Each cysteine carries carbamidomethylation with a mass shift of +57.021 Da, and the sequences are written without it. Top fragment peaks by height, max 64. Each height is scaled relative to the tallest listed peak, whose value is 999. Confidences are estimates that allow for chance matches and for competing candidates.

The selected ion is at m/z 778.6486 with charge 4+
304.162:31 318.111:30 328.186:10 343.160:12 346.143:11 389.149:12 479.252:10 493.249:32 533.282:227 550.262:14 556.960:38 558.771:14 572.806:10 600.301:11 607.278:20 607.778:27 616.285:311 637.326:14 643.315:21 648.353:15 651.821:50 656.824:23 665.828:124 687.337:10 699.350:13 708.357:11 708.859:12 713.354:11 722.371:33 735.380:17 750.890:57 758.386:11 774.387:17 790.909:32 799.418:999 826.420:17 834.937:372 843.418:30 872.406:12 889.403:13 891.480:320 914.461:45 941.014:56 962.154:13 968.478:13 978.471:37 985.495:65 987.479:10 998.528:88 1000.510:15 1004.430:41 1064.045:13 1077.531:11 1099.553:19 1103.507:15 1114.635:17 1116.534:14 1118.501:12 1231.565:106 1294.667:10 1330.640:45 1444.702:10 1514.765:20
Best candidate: LNDDGKTVAAMDVLAPGIGEIIGGSQREER - toss-up, 50%; or INDDGKTVAAMDVLAPGIGEIIGGSQREER - toss-up, 50%
These differ only by I and L, which have the same mass.
Observed mass: 3110.565 Da
What each peak is (first sequence): 799.418 [y(15)^2] | 834.937 [y(16)^2] | 891.480 [y(17)^2] | 616.285 [b(12)^2] | 533.282 [y(15)^3] | 1231.565 [b(12)] | 998.528 [y(19)^2] | 985.495 [b(10)] | 750.890 [y(14)^2] | 941.014 [y(18)^2] | 914.461 [b(9)] | 1330.640 [b(13)] | 556.960 [y(16)^3] | 790.909 [y(15)-NH3^2] | 493.249 [b(10)^2] | 304.162 [y(2)] | 843.418 [b(8)] | 318.111 [internal AMD] | 607.778 [b(12)-NH3^2] | 1514.765 [b(15)] | 607.278 [b(12)-H2O^2] | 774.387 [prec-NH3^4] | 558.771 [b(11)^2] | 550.262 [b(11)-NH3^2] | 1116.534 [b(11)] | 637.326 [y(11)^2] | 962.154 [y(28)^3] | 699.350 [y(5)-H2O] | 1064.045 [y(20)^2] | 968.478 [b(10)-NH3] | 389.149 [internal AAMD] | 343.160 [b(3)] | 713.354 [b(14)-H2O^2] | 346.143 [internal MDV] | 328.186 [internal DVL] | 572.806 [y(10)^2]

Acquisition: Sample: Myxococcus xanthus DK 1622. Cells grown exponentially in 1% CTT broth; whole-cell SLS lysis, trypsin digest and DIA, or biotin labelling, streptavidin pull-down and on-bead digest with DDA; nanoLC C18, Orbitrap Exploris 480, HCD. The proteins had been digested by trypsin. Spectra were recorded on Orbitrap Exploris 480 using HCD fragmentation.